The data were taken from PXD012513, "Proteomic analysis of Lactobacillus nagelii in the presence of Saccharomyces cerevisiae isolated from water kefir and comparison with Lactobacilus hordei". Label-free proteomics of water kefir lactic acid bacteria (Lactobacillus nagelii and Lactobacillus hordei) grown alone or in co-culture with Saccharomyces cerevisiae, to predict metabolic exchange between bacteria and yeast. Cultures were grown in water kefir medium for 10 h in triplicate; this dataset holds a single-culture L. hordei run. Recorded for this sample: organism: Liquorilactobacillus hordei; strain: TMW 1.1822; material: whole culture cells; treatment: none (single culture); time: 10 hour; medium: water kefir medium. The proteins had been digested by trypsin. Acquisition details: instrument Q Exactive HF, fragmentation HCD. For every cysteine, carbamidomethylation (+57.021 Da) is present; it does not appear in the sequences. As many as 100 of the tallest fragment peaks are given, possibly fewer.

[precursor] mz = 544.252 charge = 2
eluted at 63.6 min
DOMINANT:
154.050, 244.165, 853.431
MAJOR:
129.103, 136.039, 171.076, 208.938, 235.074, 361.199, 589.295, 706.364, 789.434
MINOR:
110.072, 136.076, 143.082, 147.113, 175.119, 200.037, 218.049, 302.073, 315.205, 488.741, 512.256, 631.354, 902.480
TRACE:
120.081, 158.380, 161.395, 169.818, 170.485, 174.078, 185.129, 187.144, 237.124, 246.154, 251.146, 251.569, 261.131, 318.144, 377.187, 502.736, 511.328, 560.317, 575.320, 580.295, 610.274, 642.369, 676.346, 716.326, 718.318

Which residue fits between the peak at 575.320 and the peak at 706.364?
Observed 131.044, residue mass 131.040, matched to methionine (M).

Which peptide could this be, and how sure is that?
SM(ox)FMM(ox)LAPK (good)

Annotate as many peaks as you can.
y1 = 147.113, y2 = 244.165, y3 = 315.205, y5 = 575.320, y6 = 706.364, y7 = 853.431, b2 = 235.074, y1-H2O = 129.103, y6-CH4SO = 642.369, y7-CH4SO = 789.434, b2-CH4SO = 171.076, b3-CH4SO = 318.144, parent-CH4SO++ = 512.256, imm(F) = 120.081

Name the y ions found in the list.
y1, y2, y3, y5, y6 and y7.

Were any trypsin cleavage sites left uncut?
The peptide contains none.

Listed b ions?
b2.

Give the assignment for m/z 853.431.
The m/z 853.431 peak is y7, meaning the last 7 residues (FMMLAPK), charge 1+.